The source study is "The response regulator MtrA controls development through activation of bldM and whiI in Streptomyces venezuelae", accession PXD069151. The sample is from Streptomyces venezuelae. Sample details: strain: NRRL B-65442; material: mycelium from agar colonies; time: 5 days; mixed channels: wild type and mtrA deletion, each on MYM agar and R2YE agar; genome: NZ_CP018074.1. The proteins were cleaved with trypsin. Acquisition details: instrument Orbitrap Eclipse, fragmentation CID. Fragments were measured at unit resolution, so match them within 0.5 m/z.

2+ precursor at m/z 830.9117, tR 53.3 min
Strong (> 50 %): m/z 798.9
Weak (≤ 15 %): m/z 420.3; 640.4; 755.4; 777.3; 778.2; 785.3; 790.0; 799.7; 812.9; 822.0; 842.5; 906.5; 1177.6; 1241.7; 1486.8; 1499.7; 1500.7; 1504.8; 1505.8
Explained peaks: b1 at 420.3, b3 at 640.4, b4 at 755.4, p-H2O++ at 822.0, y8 at 906.5, y11 at 1241.7, b11 at 1486.8
Putative peptide: (+304.21)-DGYDTEM(+15.99)IAAVR
Posterior probability: 0.90
Precursor error: -0.6 ppm | Matched intensity: 15% | Backbone bonds with an ion: 4 of 11 | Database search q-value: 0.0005 | Protein's organism: Streptomyces venezuelae